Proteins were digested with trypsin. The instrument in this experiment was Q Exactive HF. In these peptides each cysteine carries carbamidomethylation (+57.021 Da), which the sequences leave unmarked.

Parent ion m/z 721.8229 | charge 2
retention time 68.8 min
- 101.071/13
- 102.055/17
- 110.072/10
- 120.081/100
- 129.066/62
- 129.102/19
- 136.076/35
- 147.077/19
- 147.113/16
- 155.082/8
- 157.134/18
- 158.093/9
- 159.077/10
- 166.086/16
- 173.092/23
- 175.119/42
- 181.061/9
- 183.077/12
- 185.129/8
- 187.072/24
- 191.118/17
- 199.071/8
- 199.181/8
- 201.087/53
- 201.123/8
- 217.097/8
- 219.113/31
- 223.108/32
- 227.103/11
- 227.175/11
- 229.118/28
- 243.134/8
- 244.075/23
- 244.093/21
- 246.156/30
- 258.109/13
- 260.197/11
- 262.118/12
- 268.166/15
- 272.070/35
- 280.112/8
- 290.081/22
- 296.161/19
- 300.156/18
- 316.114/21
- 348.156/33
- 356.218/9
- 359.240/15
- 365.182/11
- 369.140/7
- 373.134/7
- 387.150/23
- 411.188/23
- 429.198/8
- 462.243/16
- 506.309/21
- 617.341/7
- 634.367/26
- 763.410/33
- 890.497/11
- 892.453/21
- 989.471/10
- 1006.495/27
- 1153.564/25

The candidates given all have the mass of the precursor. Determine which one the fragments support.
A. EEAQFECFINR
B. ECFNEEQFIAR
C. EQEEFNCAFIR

Best fit: B
Matched b and y ions by option: 1 for A, 10 for B and 4 for C.

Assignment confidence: 99%
What each peak is: imm. Q = 101.071 | a1 = 102.055 | imm. F = 120.081 | y1-NH3 = 158.093 | y1 = 175.119 | y2 = 246.156 | b2-H2O = 272.070 | b2 = 290.081 | y3 = 359.240 | int(EEQ-H2O) = 369.140 | int(NEE) = 373.134 | int(EEQ) = 387.150 | y4 = 506.309 | y5-NH3 = 617.341 | y5 = 634.367 | y6 = 763.410 | y7 = 892.453 | y8-NH3 = 989.471 | y8 = 1006.495 | y9 = 1153.564